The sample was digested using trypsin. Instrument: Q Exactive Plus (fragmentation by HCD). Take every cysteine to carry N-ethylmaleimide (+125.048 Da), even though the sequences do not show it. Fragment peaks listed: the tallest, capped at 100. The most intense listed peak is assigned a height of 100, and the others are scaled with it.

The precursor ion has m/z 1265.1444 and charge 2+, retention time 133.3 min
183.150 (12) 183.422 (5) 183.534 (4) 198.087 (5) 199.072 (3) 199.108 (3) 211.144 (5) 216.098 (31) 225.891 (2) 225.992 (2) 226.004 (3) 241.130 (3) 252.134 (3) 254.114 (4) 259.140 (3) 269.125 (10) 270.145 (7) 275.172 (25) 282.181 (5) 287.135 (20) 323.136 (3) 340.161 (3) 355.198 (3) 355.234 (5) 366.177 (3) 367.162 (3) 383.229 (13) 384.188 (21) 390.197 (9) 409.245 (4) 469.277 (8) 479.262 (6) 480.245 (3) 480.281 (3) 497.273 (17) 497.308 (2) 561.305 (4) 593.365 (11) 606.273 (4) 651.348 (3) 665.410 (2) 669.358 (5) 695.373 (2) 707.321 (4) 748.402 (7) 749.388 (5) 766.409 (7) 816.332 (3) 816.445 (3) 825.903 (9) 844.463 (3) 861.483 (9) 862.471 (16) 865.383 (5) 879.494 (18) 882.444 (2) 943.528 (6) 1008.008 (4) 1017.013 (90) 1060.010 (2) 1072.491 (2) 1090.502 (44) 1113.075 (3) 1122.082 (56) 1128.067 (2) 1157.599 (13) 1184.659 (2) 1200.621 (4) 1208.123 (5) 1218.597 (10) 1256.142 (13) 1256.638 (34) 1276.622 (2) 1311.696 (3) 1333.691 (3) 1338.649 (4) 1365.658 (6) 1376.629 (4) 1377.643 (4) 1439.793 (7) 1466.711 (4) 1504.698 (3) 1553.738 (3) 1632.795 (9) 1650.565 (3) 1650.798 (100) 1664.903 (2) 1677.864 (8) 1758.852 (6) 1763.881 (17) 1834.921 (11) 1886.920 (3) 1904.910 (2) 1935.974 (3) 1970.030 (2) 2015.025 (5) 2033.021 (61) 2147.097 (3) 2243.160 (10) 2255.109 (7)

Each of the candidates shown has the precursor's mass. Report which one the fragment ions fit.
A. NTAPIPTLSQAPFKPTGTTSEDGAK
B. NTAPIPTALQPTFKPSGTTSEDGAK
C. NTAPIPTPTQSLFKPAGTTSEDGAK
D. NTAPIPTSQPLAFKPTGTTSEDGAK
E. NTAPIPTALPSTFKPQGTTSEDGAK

E, that is, NTAPIPTALPSTFKPQGTTSEDGAK.

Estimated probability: 99%
Assigned peaks: internal PI-CO = 183.150; b2-H2O = 198.087; b2-NH3 = 199.072; internal PT = 199.108; internal PI = 211.144; b2 = 216.098; internal TAP-H2O = 252.134; a3 = 259.140; b3-H2O = 269.125; internal TAP = 270.145; y3 = 275.172; internal API = 282.181; b3 = 287.135; b4-H2O = 366.177; b4-NH3 = 367.162; internal TAPI = 383.229; b4 = 384.188; y4 = 390.197; internal PIPT = 409.245; a5 = 469.277; b5-H2O = 479.262; b5-NH3 = 480.245; internal PIPTA = 480.281; b5 = 497.273; internal PSTFK = 561.305; internal PIPTAL = 593.365; y6 = 606.273; b7 = 695.373; y7 = 707.321; b8-H2O = 748.402; b8-NH3 = 749.388; b8 = 766.409; y16²⁺ = 825.903; b9-H2O = 861.483; b9-NH3 = 862.471; y9 = 865.383; b9 = 879.494; y17²⁺ = 882.444; y20-H2O²⁺ = 1008.008; y20²⁺ = 1017.013; y11-H2O = 1072.491; y11 = 1090.502; y22-H2O²⁺ = 1113.075; y22²⁺ = 1122.082; b22²⁺ = 1128.067; y23²⁺ = 1157.599; y24²⁺ = 1208.123; y12 = 1218.597; precursor-H2O²⁺ = 1256.142; precursor-NH3²⁺ = 1256.638; b13 = 1311.696; y13 = 1365.658; b14 = 1439.793; y14 = 1466.711; y15 = 1553.738; y16-H2O = 1632.795; y16 = 1650.798; b16 = 1664.903; y17 = 1763.881; y18 = 1834.921; y19 = 1935.974; y20-H2O = 2015.025; y20 = 2033.021; y22 = 2243.160; b22 = 2255.109